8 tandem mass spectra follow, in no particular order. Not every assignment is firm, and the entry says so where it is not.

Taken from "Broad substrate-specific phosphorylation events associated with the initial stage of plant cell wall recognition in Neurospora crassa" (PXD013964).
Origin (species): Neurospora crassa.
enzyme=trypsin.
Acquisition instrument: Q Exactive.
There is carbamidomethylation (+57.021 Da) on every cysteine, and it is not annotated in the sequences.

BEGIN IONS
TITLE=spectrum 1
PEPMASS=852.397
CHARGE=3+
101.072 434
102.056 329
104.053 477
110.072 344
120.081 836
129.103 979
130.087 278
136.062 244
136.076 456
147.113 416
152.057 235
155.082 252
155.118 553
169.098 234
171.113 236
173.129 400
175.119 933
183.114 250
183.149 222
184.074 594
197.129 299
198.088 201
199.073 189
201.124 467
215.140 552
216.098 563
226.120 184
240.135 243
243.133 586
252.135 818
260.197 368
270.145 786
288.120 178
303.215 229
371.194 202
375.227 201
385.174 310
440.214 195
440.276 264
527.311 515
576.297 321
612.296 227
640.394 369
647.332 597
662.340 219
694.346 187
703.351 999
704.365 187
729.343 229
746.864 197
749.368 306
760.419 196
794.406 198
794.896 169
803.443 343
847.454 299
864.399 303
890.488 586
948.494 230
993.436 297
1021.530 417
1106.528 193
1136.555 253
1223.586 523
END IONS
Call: SAVTRNYSEKSIDNMLNY(+79.97)IEK - uncertain, 60%
Measured neutral mass: 2554.169 Da
Fragment matches: 104.053 immonium M | 130.087 y1-NH3+ | 136.076 immonium Y | 147.113 y1+ | 440.214 b8++ | 612.296 b11++ | 1136.555 b10+ | 1223.586 b11+

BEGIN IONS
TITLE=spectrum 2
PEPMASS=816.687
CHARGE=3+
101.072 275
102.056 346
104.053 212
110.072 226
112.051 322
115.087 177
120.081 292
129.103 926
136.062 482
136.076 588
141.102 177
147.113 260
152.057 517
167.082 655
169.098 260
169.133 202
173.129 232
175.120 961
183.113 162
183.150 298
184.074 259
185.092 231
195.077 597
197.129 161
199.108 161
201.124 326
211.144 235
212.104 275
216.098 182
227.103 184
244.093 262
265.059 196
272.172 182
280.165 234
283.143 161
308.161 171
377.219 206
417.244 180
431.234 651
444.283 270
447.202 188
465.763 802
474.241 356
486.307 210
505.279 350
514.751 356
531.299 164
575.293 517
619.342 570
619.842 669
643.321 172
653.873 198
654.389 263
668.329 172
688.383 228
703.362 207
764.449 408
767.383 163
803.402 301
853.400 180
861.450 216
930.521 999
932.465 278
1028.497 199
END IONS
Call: AKAQEMEIDTTS(+79.97)MEDLTGNGAR - outside chance, 25%; AKAQEMEIDT(+79.97)TSMEDLTGNGAR - outside chance, 25%; AKAQEMEIDTT(+79.97)SMEDLTGNGAR - outside chance, 10%
Measured neutral mass: 2447.039 Da
Fragment matches (top candidate): 101.072 immonium Q | 102.056 immonium E | 104.053 immonium M | 175.120 y1+ | 183.113 b2-NH3+ | 474.241 y5+ | 575.293 y6+ | 688.383 y7+ | 803.402 y8+ | 932.465 y9+

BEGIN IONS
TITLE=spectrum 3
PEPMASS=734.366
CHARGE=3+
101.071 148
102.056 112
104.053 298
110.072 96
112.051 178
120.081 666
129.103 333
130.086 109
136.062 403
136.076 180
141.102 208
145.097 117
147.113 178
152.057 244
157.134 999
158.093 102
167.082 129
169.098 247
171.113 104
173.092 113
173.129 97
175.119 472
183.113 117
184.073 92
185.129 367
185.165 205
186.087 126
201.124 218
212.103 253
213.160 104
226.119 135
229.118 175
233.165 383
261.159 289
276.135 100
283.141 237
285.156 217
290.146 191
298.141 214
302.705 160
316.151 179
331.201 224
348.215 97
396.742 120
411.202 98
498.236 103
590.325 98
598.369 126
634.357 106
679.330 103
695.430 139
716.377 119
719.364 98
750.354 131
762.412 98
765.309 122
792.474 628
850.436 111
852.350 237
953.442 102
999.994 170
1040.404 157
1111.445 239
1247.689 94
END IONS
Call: AISSPNAQSPFQT(+79.97)PPPTRPK - uncertain, 60%; AISSPNAQS(+79.97)PFQTPPPTRPK - outside chance, 20%; AISS(+79.97)PNAQSPFQTPPPTRPK - outside chance, 5%
Measured neutral mass: 2200.076 Da
Fragment matches (top candidate): 101.071 immonium Q | 120.081 immonium F | 129.103 y1-H2O+ | 130.086 y1-NH3+ | 147.113 y1+ | 157.134 a2+ | 185.129 b2+ | 283.141 internal PNA | 348.215 y6++ | 396.742 y7++ | 411.202 internal PNAQ | 498.236 internal PNAQS | 598.369 y5+ | 792.474 y7+ | 1247.689 y11-H3PO4+

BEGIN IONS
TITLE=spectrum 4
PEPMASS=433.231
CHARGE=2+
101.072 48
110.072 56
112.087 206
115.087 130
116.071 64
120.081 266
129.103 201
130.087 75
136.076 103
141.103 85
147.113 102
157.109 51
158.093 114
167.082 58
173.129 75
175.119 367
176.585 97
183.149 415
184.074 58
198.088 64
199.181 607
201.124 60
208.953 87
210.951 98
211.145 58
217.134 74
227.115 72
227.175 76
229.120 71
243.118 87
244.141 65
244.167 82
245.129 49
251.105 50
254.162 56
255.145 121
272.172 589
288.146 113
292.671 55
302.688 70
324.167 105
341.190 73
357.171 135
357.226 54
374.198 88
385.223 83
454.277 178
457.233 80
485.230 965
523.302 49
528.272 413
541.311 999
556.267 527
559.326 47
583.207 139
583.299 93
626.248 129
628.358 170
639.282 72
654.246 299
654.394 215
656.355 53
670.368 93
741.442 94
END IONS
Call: LLSLS(+79.97)PR - secure, 98%
Backbone bonds with an ion: 3 of 6 | Measured neutral mass: 864.447 Da
Fragment matches: 112.087 immonium R-NH3 | 157.109 y1-H2O+ | 158.093 y1-NH3+ | 175.119 y1+ | 199.181 a2+ | 227.175 b2+ | 254.162 y2-H2O+ | 255.145 y2-NH3+ | 272.172 y2+ | 341.190 y3-H3PO4+ | 454.277 y4-H3PO4+ | 541.311 y5-H3PO4+ | 639.282 y5+ | 654.394 y6-H3PO4+

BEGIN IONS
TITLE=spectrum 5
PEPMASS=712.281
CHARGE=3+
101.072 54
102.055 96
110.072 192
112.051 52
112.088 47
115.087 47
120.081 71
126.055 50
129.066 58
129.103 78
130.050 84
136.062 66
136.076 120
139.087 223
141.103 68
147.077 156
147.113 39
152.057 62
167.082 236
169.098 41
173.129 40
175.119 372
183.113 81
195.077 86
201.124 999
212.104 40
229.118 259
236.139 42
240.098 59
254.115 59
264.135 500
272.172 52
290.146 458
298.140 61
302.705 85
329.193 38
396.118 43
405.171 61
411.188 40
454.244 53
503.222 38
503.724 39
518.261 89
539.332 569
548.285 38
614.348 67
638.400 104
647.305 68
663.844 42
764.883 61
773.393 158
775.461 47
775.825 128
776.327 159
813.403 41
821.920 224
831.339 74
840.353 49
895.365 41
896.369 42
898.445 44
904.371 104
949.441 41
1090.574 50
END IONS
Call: DLEQGFRDDS(+79.97)DEEIDDR with an M+1 precursor - probable, 90%
Backbone bonds with an ion: 7 of 16 | Measured neutral mass: 2133.821 Da (M+1 peak)
Fragment matches: 101.072 immonium Q | 102.055 immonium E | 112.088 immonium R-NH3 | 120.081 immonium F | 175.119 y1+ | 201.124 a2+ | 229.118 b2+ | 290.146 y2+ | 405.171 y3+ | 518.261 y4+ | 647.305 y5+ | 775.825 y13-H3PO4++ | 776.327 y6+ | 904.371 y15-H3PO4++

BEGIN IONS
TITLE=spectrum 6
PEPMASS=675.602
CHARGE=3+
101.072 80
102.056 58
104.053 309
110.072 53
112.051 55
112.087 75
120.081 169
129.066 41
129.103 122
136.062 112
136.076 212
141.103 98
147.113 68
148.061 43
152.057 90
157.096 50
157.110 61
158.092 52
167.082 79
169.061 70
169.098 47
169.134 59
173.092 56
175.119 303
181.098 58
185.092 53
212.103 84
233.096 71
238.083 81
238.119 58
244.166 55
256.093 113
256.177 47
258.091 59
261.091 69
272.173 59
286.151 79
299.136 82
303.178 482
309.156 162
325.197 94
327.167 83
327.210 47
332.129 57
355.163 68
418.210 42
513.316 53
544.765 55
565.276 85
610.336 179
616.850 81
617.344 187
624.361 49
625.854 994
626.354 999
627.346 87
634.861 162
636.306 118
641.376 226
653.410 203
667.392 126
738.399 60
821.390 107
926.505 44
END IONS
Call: GSMEAMTMS(+79.97)PTGQAFDQR - favoured, 80%; GSMEAMTMSPT(+79.97)GQAFDQR - outside chance, 5%
Measured neutral mass: 2023.784 Da
Fragment matches (top candidate): 101.072 immonium Q | 102.056 immonium E | 104.053 immonium M | 112.087 immonium R-NH3 | 120.081 immonium F | 157.110 y1-H2O+ | 158.092 y1-NH3+ | 175.119 y1+ | 258.091 b3-H2O+ | 286.151 y2-NH3+ | 303.178 y2+ | 332.129 internal MEA | 418.210 y3+ | 544.765 y10-H3PO4++ | 565.276 y4+ | 636.306 y5+ | 821.390 y7+

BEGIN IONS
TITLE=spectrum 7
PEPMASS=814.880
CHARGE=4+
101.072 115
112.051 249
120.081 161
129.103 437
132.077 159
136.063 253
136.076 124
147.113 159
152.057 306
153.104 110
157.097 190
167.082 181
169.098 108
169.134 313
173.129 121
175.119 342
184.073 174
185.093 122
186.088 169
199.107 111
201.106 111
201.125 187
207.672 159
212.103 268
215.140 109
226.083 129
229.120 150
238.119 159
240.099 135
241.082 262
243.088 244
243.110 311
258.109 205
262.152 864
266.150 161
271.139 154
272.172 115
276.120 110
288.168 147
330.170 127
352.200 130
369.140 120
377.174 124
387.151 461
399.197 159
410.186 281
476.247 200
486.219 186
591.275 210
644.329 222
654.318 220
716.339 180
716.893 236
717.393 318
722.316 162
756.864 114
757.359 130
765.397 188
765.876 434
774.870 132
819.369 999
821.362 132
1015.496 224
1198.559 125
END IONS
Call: GVNQPSAPSAPNLANASGEVVNS(+79.97)PVPMDVDSR - favoured, 80%; GVNQPSAPS(+79.97)APNLANASGEVVNSPVPMDVDSR - outside chance, 5%
Measured neutral mass: 3255.491 Da
Fragment matches (top candidate): 101.072 immonium Q | 129.103 a2+ | 157.097 b2+ | 175.119 y1+ | 262.152 y2+ | 271.139 b3+ | 377.174 y3+ | 399.197 b4+ | 410.186 y7++ | 476.247 y4+ | 591.275 y5+ | 654.318 b7+ | 722.316 y6+ | 819.369 y7+ | 1015.496 y9+ | 1198.559 y11-H3PO4+

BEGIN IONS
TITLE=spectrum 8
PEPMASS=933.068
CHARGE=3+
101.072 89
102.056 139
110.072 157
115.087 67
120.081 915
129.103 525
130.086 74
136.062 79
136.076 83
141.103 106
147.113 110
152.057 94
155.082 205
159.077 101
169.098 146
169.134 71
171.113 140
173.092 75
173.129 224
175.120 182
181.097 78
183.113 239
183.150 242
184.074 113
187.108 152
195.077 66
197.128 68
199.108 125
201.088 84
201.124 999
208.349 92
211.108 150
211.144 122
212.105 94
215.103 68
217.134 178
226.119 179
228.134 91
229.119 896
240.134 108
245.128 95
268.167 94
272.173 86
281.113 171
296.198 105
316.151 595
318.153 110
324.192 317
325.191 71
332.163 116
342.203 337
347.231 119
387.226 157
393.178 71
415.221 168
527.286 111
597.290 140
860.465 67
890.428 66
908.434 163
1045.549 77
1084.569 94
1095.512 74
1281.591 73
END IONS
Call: EVLAPFS(+79.97)MSHTNGRTT(+79.97)PVDSKFSE - outside chance, 10%; EVLAPFSMSHTNGRT(+79.97)T(+79.97)PVDSKFSE - outside chance, 10%; EVLAPFSMS(+79.97)HTNGRTT(+79.97)PVDSKFSE - outside chance, 10%; EVLAPFSMSHT(+79.97)NGRTT(+79.97)PVDSKFSE - outside chance, 10%
Measured neutral mass: 2796.182 Da
Fragment matches (top candidate): 102.056 a1+ | 110.072 immonium H | 120.081 immonium F | 201.124 a2+ | 211.108 b2-H2O+ | 229.119 b2+ | 324.192 b3-H2O+ | 342.203 b3+ | 527.286 internal PVDSK | 597.290 y5+ | 890.428 y8-H2O+ | 908.434 y8+